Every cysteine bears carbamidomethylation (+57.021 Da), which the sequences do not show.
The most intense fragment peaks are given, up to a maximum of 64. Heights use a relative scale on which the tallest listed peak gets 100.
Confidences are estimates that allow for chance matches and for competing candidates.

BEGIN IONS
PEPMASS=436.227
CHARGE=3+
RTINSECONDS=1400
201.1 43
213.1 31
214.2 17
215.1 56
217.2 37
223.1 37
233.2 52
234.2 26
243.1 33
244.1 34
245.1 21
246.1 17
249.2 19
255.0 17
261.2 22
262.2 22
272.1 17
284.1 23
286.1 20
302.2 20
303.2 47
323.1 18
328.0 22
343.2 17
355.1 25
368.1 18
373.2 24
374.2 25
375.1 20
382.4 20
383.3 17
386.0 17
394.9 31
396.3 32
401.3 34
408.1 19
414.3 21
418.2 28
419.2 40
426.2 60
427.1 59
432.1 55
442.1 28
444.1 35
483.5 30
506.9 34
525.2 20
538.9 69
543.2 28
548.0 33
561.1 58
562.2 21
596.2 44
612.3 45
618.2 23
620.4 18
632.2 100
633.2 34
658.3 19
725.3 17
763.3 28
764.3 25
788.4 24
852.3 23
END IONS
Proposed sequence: VIELSM(+15.99)DEARK (98%)
Modified residues: oxidation on M6; Formula: C54H95N15O20S; Monoisotopic mass: 1305.6599 Da; Share of listed intensity explained: 11%; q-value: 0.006; Measured neutral mass: 1305.659 Da; Stretches of unproven order: V1-I2, S5-M6, D7-E8, R10-K11
Peak identities:
b2	213.1
y2	303.2
y3	374.2
y8^2+	483.5
y9^2+	548.0
y5	618.2
y7	852.3

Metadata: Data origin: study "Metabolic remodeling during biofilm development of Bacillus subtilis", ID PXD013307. The material is from Bacillus subtilis subsp. subtilis NCIB 3610 = ATCC 6051 = DSM 10. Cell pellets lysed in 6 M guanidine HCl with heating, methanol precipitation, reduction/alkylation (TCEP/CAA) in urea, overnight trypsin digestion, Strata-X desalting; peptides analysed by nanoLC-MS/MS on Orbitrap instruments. Experimental condition: strain: NCIB 3610; material: pellicle biofilm cells; time: 28 h. The peptides result from digestion with trypsin. Fragmented by HCD. Fragment masses are of low resolution, good to about 0.5 m/z.